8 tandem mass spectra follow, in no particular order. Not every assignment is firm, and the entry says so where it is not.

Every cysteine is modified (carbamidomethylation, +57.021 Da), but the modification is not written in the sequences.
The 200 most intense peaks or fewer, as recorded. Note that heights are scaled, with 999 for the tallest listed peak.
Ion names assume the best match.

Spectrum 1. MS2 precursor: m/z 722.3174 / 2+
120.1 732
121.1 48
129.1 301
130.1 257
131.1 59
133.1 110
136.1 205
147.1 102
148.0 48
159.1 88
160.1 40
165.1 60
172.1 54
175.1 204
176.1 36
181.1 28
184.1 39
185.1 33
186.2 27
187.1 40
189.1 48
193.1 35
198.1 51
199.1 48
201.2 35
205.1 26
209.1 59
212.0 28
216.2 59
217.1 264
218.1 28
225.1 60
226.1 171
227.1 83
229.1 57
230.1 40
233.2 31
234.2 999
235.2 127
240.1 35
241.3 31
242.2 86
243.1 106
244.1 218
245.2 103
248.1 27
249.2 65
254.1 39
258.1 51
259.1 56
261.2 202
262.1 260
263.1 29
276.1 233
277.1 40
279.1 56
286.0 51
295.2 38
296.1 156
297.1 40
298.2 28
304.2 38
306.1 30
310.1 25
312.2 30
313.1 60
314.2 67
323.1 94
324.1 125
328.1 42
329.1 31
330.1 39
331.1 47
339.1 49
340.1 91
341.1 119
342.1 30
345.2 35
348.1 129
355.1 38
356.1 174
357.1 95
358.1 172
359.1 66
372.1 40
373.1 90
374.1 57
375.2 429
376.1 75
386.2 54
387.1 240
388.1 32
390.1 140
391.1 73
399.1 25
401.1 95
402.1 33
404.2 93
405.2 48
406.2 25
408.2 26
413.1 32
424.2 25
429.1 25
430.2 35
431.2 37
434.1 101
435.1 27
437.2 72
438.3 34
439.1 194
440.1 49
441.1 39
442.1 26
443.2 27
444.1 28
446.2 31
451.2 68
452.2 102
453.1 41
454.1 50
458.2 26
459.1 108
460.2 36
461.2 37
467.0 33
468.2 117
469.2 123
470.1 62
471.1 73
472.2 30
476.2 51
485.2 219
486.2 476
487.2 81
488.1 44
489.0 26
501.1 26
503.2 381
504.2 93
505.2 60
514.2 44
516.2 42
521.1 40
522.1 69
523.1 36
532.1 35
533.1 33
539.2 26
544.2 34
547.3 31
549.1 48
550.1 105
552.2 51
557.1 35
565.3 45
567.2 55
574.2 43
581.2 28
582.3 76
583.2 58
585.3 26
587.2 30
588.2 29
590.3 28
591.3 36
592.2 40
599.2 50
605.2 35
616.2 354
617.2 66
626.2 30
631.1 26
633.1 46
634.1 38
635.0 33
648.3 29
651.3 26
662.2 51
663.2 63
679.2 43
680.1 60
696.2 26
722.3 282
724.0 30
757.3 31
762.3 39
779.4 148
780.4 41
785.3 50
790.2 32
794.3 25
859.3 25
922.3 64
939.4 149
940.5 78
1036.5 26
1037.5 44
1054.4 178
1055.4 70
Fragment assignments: 147.1 -> y1 +K, 261.2 -> y2 +N, 375.2 -> y3 +N, 503.2 -> y4 +Q, 616.2 -> y5 +I, 779.4 -> y6 +Y, 939.4 -> y7 +C, 1054.4 -> y8 +D, 262.1 -> b2 +NF, 390.1 -> b3 +Q, 129.1 -> y1-H2O, 243.1 -> y2-H2O, 358.1 -> y3-NH3, 485.2 -> y4-H2O, 486.2 -> y4-NH3, 1036.5 -> y8-H2O, 372.1 -> b3-H2O, 373.1 -> b3-NH3, 234.2 -> a2, 244.1 -> b2-H2O or y2-NH3, 120.1 -> immonium F, 136.1 -> immonium Y, 376.1 -> y3 M+1, 504.2 -> y4 M+1, 617.2 -> y5 M+1, 780.4 -> y6 M+1, 940.5 -> y7 M+1, 1055.4 -> y8 M+1
Rank 1: NFQDCYIQNNK (0.99)
Elemental formula: C61H90N18O21S | Matched intensity: 39%

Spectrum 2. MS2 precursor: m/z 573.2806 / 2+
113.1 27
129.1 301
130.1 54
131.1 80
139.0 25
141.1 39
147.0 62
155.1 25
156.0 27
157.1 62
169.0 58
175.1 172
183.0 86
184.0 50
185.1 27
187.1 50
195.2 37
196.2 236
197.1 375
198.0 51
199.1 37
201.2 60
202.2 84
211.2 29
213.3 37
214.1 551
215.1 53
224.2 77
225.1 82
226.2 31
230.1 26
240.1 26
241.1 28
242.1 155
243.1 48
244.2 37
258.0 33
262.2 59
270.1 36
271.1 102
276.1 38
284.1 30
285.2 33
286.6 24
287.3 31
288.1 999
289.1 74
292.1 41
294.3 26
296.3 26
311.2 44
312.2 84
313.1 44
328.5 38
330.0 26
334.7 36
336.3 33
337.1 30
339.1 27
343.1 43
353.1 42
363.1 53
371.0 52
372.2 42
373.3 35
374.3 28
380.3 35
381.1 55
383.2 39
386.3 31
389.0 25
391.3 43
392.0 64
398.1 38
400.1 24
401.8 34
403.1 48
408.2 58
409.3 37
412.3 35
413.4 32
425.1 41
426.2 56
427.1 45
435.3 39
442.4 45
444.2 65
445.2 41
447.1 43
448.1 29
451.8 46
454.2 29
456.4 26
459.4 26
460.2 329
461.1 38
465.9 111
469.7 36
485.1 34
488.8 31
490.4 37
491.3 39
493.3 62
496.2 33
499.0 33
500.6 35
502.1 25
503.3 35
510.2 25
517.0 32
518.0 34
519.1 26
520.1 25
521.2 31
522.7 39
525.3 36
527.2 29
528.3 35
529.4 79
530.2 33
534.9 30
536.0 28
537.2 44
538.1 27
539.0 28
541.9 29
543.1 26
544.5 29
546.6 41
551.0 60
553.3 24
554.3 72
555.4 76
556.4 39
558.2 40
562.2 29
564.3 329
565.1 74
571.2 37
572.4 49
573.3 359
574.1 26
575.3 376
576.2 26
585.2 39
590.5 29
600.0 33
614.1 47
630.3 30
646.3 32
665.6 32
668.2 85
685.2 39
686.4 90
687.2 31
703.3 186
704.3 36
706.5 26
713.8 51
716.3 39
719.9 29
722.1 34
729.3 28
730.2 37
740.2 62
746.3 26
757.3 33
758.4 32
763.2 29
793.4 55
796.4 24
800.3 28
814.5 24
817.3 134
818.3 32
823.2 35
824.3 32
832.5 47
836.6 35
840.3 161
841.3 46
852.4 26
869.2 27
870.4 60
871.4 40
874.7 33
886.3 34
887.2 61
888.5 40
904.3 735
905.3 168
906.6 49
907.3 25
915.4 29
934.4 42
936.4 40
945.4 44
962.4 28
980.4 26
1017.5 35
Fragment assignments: 175.1 -> y1 +R, 460.2 -> y4 +GDI, 703.3 -> y6 +QN[Deamidated], 817.3 -> y7 +N, 904.3 -> y8 +S, 1017.5 -> y9 +I, 242.1 -> b2 +QI, 686.4 -> b6, 271.1 -> y2-NH3, 225.1 -> b2-NH3, 311.2 -> b3-H2O, 312.2 -> b3-NH3, 425.1 -> b4-H2O, 668.2 -> b6-H2O, 840.3 -> b8-H2O, 214.1 -> a2, 288.1 -> y2 or y5²⁺, 564.3 -> p-H2O²⁺, 461.1 -> y4 M+1, 704.3 -> y6 M+1, 818.3 -> y7 M+1, 905.3 -> y8 M+1
Rank 1: QISNQN[Deamidated]GDIR (0.95)
Elemental formula: C45H76N16O19 | Matched intensity: 35%

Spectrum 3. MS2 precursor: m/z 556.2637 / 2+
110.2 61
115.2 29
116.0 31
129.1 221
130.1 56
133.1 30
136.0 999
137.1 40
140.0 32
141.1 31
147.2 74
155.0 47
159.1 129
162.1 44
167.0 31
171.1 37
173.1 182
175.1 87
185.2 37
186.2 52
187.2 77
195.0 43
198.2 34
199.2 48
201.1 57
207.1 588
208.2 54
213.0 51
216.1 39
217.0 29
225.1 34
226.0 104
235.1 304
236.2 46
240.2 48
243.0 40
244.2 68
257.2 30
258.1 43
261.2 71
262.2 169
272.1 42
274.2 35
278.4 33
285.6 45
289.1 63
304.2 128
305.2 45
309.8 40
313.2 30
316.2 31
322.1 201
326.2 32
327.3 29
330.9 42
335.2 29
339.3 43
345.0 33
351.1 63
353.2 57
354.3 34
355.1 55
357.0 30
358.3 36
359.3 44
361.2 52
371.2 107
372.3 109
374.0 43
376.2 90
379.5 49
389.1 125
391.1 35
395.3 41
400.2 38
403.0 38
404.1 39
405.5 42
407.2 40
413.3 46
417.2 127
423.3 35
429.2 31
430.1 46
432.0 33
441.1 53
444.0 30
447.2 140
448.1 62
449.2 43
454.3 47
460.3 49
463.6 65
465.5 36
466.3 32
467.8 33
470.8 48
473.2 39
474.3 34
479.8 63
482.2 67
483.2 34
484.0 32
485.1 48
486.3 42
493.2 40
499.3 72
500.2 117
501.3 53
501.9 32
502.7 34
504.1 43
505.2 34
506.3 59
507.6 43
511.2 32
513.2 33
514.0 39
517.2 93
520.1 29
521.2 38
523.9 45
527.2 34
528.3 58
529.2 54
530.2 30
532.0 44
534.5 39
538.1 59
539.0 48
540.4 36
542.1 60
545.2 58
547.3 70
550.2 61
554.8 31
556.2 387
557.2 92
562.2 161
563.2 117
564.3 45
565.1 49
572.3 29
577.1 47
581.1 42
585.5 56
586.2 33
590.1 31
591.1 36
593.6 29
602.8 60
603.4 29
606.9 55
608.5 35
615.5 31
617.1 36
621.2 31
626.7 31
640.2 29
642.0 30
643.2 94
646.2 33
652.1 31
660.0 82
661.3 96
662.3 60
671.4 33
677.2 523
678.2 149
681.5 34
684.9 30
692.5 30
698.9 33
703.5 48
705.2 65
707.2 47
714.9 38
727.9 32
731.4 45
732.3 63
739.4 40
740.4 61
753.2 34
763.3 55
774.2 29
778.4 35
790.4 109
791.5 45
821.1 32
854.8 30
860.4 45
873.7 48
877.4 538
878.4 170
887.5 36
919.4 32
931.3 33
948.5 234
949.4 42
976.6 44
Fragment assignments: 147.2 -> y1 +K, 261.2 -> y2 +N, 389.1 -> y3 +Q, 517.2 -> y4 +Q, 677.2 -> y5 +C, 790.4 -> y6 +I, 877.4 -> y7 +S, 948.5 -> y8 +A, 235.1 -> b2 +YA, 322.1 -> b3 +S, 129.1 -> y1-H2O, 371.2 -> y3-H2O, 372.3 -> y3-NH3, 500.2 -> y4-NH3, 304.2 -> b3-H2O, 417.2 -> b4-H2O, 207.1 -> a2, 501.3 -> y4-NH3 M+1, 678.2 -> y5 M+1, 791.5 -> y6 M+1, 878.4 -> y7 M+1, 949.4 -> y8 M+1
Rank 1: YASICQQNK (0.99)
Elemental formula: C46H74N14O16S | Matched intensity: 30% | Protein: Fructose-bisphosphate aldolase 2 (ALDO2, P49577)

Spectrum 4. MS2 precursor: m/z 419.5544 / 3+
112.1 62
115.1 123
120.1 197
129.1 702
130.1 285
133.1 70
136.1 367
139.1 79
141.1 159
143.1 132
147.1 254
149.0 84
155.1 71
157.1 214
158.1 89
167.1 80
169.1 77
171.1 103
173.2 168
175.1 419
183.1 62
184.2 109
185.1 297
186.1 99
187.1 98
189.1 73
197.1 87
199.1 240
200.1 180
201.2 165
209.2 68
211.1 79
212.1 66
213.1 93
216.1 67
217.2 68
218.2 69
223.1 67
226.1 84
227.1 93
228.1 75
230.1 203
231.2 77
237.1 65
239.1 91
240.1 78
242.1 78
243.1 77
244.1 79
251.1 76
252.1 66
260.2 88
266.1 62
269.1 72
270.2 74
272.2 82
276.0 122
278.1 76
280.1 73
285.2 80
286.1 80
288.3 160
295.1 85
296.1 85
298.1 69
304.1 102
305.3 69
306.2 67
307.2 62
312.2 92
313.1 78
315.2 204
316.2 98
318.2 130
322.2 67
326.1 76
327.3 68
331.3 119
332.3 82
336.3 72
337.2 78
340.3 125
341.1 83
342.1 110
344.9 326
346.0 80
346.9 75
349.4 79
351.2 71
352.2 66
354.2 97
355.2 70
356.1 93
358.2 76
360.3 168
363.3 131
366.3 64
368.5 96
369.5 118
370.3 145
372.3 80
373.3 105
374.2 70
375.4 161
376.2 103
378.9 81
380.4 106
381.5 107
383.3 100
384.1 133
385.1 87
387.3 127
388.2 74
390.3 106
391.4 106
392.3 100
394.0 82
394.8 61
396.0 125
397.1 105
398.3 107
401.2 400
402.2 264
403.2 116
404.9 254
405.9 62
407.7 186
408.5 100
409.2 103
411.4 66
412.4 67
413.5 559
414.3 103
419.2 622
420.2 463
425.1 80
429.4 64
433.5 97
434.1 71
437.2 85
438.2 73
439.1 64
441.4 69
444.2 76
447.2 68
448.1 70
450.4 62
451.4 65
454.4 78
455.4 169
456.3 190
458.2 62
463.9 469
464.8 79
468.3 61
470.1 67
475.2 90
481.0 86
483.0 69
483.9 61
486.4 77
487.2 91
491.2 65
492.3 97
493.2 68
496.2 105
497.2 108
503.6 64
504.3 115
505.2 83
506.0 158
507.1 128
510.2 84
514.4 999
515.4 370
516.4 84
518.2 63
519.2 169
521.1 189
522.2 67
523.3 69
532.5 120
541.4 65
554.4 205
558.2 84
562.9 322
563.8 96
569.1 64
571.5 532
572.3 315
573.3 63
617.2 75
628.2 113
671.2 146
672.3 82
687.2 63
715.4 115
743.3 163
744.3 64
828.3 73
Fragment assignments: 175.1 -> y1 +R, 322.2 -> y2 +F, 344.9 -> y5²⁺ +IRP, 413.5 -> y6²⁺ +H, 463.9 -> y7²⁺ +T, 514.4 -> y8²⁺ +T, 571.5 -> y9²⁺ +N, 230.1 -> b2 +N[Deamidated]N, 569.1 -> b5 +TTH, 401.2 -> y3-H2O, 120.1 -> immonium F
Rank 1: N[Deamidated]NTTHIRPFR (0.75); or NN[Deamidated]TTHIRPFR (0.25)

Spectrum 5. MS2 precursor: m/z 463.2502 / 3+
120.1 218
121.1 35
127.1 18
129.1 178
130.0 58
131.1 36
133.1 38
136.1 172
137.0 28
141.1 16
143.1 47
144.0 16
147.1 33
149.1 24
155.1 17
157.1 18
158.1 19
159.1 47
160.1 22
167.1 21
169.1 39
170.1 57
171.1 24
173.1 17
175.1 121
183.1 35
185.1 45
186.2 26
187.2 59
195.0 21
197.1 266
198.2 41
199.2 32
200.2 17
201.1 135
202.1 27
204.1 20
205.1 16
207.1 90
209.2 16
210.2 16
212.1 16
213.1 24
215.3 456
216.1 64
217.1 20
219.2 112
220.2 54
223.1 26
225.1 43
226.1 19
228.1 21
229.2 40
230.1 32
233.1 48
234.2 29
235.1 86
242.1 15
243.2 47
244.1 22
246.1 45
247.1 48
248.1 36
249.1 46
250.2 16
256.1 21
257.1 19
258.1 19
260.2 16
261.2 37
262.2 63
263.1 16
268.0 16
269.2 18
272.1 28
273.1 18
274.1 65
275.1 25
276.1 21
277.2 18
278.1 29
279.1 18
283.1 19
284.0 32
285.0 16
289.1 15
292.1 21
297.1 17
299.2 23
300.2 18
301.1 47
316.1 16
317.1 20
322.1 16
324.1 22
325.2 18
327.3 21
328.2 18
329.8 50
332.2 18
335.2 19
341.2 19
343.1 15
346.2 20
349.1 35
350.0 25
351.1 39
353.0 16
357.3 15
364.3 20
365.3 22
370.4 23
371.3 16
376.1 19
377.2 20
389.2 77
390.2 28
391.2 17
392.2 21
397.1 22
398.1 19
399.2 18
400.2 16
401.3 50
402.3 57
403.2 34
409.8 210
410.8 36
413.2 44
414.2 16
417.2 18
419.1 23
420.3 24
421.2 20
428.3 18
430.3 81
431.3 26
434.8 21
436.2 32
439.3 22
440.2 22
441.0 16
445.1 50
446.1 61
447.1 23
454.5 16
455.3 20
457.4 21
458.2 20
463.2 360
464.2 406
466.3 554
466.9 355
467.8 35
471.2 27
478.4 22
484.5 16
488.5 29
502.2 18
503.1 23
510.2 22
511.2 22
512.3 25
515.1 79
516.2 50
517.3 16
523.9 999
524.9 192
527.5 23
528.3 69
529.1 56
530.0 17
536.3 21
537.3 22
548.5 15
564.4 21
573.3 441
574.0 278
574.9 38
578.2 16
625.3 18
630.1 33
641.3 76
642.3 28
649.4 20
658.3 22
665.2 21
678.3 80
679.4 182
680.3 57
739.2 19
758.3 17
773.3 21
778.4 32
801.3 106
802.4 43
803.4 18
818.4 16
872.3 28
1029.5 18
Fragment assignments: 175.1 -> y1 +R, 274.1 -> y2 +V, 430.3 -> y3 +R, 658.3 -> y5 +LD, 409.8 -> y6²⁺ +C, 466.3 -> y7²⁺ +I, 523.9 -> y8²⁺ +D, 573.3 -> y9²⁺ +V, 243.2 -> b2 +EI, 801.3 -> y6-NH3, 215.3 -> a2, 431.3 -> y3 M+1, 802.4 -> y6-NH3 M+1
Rank 1: EIVDICLDRVR (0.99)
Elemental formula: C58H102N18O19S | Matched intensity: 29%

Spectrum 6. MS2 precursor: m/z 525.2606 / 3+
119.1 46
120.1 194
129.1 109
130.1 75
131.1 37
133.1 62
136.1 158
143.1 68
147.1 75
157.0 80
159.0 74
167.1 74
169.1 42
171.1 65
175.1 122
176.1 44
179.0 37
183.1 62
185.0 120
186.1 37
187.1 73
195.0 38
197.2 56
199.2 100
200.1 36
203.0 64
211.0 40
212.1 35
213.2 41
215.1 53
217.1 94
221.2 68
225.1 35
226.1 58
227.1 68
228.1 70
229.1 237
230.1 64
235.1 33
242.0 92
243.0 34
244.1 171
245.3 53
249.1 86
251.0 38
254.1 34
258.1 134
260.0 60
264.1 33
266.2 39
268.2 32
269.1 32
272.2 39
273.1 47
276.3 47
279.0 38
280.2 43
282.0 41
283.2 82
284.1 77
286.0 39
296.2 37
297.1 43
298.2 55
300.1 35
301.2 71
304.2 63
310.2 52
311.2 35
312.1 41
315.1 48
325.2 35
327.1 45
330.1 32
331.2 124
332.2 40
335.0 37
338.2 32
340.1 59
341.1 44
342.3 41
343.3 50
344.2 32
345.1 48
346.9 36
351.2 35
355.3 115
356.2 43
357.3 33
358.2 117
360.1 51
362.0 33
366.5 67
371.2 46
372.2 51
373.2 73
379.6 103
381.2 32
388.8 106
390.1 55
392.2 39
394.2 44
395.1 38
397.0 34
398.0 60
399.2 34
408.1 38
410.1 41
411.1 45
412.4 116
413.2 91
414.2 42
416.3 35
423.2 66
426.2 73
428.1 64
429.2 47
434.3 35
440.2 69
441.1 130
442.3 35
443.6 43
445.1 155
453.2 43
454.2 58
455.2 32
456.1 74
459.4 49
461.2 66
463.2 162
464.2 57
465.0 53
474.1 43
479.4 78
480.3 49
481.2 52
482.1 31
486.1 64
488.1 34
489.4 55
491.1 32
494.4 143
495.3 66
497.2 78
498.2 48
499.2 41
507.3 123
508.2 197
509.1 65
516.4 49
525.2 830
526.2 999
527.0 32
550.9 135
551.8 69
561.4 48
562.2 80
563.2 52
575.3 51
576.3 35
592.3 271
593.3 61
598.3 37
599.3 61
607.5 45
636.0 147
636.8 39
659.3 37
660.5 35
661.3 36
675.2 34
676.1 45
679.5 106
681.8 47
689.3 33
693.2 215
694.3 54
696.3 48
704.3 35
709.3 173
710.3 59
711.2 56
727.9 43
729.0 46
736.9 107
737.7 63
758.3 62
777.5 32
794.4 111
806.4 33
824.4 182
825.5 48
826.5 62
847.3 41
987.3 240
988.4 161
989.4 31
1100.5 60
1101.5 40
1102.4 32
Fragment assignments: 147.1 -> y1 +K, 463.2 -> y3 +CR, 562.2 -> y4 +V, 709.3 -> y5 +F, 824.4 -> y6 +D, 987.3 -> y7 +Y, 494.4 -> y7²⁺, 1100.5 -> y8 +L, 550.9 -> y8²⁺, 607.5 -> y9²⁺ +L, 636.0 -> y10²⁺ +G, 679.5 -> y11²⁺ +S, 736.9 -> y12²⁺ +N[Deamidated], 217.1 -> b2 +TN[Deamidated], 304.2 -> b3 +S, 129.1 -> y1-H2O, 445.1 -> y3-H2O, 120.1 -> immonium F, 136.1 -> immonium Y, 464.2 -> y3 M+1, 710.3 -> y5 M+1, 825.5 -> y6 M+1, 988.4 -> y7 M+1, 1101.5 -> y8 M+1
Rank 1: TN[Deamidated]SGLLYDFVCRK (0.99)
Elemental formula: C69H108N18O22S | Matched intensity: 19%

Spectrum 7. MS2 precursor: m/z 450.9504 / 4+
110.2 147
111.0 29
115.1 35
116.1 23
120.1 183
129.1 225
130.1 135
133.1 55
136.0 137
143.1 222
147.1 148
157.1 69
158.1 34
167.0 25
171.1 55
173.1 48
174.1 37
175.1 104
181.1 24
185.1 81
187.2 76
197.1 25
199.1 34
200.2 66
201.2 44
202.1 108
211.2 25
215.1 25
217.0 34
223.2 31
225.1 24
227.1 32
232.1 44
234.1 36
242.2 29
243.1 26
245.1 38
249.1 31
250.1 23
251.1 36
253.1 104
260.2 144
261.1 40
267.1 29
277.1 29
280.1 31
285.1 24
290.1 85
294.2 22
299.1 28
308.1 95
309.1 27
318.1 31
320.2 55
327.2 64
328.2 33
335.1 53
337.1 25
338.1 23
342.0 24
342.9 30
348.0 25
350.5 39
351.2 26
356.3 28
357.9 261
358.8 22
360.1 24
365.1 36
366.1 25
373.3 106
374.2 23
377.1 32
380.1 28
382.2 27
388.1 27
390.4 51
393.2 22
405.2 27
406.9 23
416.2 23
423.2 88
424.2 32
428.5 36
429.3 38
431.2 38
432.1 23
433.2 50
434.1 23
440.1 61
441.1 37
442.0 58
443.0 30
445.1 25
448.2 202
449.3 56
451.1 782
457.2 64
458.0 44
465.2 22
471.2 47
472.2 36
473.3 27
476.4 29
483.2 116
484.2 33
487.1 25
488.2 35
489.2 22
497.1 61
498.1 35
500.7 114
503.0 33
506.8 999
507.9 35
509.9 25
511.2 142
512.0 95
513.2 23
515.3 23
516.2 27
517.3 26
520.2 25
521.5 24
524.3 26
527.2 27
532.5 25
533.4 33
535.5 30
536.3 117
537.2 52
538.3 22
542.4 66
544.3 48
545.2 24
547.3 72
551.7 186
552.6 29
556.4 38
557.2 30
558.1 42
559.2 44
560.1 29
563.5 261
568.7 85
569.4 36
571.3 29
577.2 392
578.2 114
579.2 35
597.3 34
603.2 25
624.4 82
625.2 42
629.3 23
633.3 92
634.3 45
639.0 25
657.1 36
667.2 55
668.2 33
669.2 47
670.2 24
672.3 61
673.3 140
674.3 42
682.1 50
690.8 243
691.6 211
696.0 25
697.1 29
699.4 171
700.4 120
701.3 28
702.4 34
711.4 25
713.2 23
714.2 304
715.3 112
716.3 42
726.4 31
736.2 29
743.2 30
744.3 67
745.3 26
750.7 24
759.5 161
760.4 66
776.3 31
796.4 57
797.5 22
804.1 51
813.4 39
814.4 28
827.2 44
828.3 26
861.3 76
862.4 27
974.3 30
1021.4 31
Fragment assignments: 175.1 -> y1 +R, 335.1 -> y2 +C, 448.2 -> y3 +L, 577.2 -> y4 +E, 714.2 -> y5 +H, 357.9 -> y5²⁺, 1021.4 -> y7 +CF, 511.2 -> y7²⁺, 568.7 -> y8²⁺ +D, 633.3 -> y9²⁺ +E, 690.8 -> y10²⁺ +D, 759.5 -> y11²⁺ +H, 506.8 -> y11³⁺, 563.5 -> y13³⁺ +GL, 171.1 -> b2 +IG, 536.3 -> b5 +LHD, 624.4 -> y9-H2O²⁺, 143.1 -> a2, 110.2 -> immonium H, 120.1 -> immonium F, 449.3 -> y3 M+1, 537.2 -> b5 M+1, 578.2 -> y4 M+1, 715.3 -> y5 M+1
Rank 1: IGLHDEDCFHELCR (0.99)
Elemental formula: C75H113N23O25S2 | Matched intensity: 34%

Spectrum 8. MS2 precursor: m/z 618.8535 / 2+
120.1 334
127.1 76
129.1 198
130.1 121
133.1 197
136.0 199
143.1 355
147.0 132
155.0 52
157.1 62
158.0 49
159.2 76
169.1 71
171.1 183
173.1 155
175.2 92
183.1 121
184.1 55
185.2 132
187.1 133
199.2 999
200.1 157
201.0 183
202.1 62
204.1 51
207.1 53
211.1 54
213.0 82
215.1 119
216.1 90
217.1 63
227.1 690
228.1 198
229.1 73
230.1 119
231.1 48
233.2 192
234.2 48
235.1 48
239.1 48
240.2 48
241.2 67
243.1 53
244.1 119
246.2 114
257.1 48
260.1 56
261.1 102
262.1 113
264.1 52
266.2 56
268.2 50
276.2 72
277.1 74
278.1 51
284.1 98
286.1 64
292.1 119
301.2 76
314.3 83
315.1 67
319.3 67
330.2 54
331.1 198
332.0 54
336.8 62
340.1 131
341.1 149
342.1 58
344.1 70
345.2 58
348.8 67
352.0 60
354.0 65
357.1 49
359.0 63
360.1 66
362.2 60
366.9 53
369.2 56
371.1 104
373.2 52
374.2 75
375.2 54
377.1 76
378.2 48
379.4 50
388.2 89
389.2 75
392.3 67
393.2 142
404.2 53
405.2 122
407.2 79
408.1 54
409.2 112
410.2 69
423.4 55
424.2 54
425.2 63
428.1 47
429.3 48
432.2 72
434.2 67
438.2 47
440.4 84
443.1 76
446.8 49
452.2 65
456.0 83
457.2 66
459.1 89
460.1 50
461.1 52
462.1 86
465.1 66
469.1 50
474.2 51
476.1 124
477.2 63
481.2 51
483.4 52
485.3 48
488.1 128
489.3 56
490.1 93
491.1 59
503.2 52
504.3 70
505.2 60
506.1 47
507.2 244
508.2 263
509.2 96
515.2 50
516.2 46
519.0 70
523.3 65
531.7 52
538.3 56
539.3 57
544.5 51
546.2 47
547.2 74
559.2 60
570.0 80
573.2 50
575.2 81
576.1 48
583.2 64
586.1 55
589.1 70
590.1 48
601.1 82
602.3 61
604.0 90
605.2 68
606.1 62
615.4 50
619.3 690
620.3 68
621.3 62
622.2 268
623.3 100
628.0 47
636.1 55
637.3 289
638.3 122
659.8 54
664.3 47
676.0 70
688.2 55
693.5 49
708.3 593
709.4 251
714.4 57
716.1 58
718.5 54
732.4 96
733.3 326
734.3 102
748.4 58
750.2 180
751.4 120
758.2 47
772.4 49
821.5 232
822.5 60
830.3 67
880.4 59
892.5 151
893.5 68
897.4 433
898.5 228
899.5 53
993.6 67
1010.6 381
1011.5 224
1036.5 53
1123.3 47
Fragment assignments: 147.0 -> y1 +K, 246.2 -> y2 +V, 393.2 -> y3 +F, 507.2 -> y4 +N, 622.2 -> y5 +N[Deamidated], 750.2 -> y6 +Q, 897.4 -> y7 +F, 1010.6 -> y8 +L, 227.1 -> b2 +IL, 340.1 -> b3 +L, 129.1 -> y1-H2O, 733.3 -> y6-NH3, 880.4 -> y7-NH3, 199.2 -> a2, 120.1 -> immonium F, 623.3 -> y5 M+1, 734.3 -> y6-NH3 M+1, 898.5 -> y7 M+1, 1011.5 -> y8 M+1
Rank 1: ILLFQN[Deamidated]NFVK (0.55); or ILLFQNN[Deamidated]FVK (0.45)

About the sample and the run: Sample source (organism): Plasmodium berghei anka. Fragment masses are of low resolution, good to about 0.5 m/z.